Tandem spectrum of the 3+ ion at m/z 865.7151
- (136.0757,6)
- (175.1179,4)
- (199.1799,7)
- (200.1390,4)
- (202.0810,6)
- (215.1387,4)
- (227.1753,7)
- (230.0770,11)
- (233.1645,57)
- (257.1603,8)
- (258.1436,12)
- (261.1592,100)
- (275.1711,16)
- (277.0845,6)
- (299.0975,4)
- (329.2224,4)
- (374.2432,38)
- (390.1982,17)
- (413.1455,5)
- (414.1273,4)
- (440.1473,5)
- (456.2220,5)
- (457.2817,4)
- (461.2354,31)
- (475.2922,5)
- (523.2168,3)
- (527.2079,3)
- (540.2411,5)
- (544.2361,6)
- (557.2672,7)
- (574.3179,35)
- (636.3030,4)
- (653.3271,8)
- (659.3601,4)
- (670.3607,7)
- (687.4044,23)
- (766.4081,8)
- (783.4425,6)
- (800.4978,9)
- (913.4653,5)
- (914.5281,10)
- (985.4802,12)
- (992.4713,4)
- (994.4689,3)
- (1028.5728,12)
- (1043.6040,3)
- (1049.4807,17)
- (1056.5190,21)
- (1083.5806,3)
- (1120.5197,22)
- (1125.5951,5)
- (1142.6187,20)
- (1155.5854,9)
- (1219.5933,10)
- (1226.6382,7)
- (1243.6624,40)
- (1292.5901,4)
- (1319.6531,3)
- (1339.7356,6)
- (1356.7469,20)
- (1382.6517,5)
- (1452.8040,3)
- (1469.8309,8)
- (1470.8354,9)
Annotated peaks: [(175.1179, "y1 +R"), (659.3601, "y5"), (992.4713, "y8 +GEM(+15.99)"), (1049.4807, "y9 +G"), (1120.5197, "y10 +A"), (1219.5933, "y11 +V"), (1382.6517, "y12 +Y"), (230.0770, "b2 +DN"), (544.2361, "b5 +SNL"), (985.4802, "y9-CH4SO"), (1056.5190, "y10-CH4SO"), (1155.5854, "y11-CH4SO"), (299.0975, "b3-H2O"), (413.1455, "b4-H2O"), (414.1273, "b4-NH3"), (527.2079, "b5-NH3"), (202.0810, "a2"), (136.0757, "immonium Y")]
Rank 1: DNSNLYM(+15.99)VMEYVAGGEM(+15.99)FSHLR
Confidence: 0.50
Next best: DNSNLYMVM(+15.99)EYVAGGEM(+15.99)FSHLR, 0.40
Localization is not certain.
Protein match: cAMP-dependent protein kinase catalytic subunit alpha (Prkaca, P05132) | Species: Mus musculus
Looks chimeric with: IFLLTNNNLLLADQK, 2+, precursor 865.49. Ions: b2 261.1592, y2 275.1711, b3 374.2432, y3 390.1982, y4 461.2354, y5 574.3179, y6 687.4044, y8 914.5281, y9 1028.5728, y10 1142.6187, y11 1243.6624, y12 1356.7469, y13 1469.8309

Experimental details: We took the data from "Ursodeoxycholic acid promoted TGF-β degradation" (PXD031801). In terms of species, the sample is from Mus musculus. Digestion of the proteins employed trypsin. Instrument: Orbitrap Fusion Lumos (fragmentation by HCD).